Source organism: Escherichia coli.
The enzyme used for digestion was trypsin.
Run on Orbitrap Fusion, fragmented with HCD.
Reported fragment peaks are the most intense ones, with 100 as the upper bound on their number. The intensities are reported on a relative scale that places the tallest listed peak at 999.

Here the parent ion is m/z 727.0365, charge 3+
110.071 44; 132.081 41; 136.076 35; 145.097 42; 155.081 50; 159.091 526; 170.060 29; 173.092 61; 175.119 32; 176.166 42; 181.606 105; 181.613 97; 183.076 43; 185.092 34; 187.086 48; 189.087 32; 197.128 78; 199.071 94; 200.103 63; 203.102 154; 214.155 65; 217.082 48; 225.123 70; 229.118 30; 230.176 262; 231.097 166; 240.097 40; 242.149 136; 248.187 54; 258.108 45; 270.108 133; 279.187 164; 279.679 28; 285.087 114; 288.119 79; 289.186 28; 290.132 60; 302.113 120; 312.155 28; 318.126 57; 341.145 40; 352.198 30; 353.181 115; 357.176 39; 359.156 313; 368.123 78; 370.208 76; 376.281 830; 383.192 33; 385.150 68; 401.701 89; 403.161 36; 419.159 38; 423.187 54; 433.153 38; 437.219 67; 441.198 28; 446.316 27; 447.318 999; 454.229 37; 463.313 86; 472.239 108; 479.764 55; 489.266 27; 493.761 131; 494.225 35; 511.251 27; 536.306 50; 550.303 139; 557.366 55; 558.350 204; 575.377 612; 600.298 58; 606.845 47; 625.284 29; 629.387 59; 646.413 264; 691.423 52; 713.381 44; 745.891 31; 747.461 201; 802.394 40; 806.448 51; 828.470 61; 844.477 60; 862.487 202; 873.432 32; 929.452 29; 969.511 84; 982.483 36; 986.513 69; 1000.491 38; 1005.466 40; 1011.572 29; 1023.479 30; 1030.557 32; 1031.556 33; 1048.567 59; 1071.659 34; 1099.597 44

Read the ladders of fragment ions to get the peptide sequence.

The precursor has m/z 727.0365 and charge 3+, which gives a neutral mass of 2178.088 Da.

y series, read from the C-terminus, beginning at water plus a proton (19.018):
y1 376.281: +357.263 = K(+229.16)
y2 447.318: +71.037 = A
y3 575.377: +128.059 = Q
y4 646.413: +71.036 = A
y5 747.461: +101.048 = T
y6 862.487: +115.026 = D
y7 1048.567: +186.080 = W
Gap between the last y ion and the whole peptide (MH+): 1130.53 = unidentified residues

In the b series, reading runs from the N-terminus and begins at a proton (1.007):
b2 231.097: +230.090 = a mass that would fit E + T, or M + V
b3 359.156: +128.059 = Q
b4 472.239: +113.083 = L/I
b5 600.298: +128.059 = Q
b6 713.381: +113.083 = L/I
b8 929.452: +216.071 = a mass that would fit D + T, or E + S
b9 1000.491: +71.039 = A

From b 1000.491, y 1048.567 and the neutral mass: 131.04 = M

These singly charged ions give only part of the sequence: (230.090 Da)QLQL(216.071 Da)AMWDTAQAK[+229.1629]. L stands for leucine or isoleucine, which have the same mass.

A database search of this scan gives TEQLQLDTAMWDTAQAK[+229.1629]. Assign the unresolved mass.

230.090 Da is TE, whose residues add up to 230.090.
216.071 Da is DT, whose residues add up to 216.075.
Whole peptide: calculated 2178.083 Da, measured 2178.088.

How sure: high, 99%
What each peak is: y1 (376.281); y2 (447.318); y3 (575.377); y4 (646.413); y5 (747.461); y6 (862.487); y7 (1048.567); b2 (231.097); b3 (359.156); b4 (472.239); b5 (600.298); b6 (713.381); b8 (929.452); b9 (1000.491); y3-NH3 (558.350); y3-NH3++ (279.679); y4-NH3 (629.387); y6-H2O (844.477); y7-H2O (1030.557); y7-NH3 (1031.556); b3-H2O (341.145); b4-H2O (454.229); b9-H2O (982.483); a2 (203.102); int TA-CO (145.097); int TA-H2O (155.081); int TA (173.092); int DT-CO (189.087); int DT-H2O (199.071); int AQ (200.103); int QL-CO (214.155); int DT (217.082); int LD (229.118); int EQ-H2O (240.097); int QL (242.149); int EQ (258.108); int DTA-H2O (270.108); int DTA (288.119); int MW-CO (290.132); int WD (302.113); int MW (318.126); int QLD (357.176); int QLQ (370.208); int WDT-H2O (385.150); int WDT (403.161); int DTAM (419.159); int MWD (433.153); Imm-W (159.091)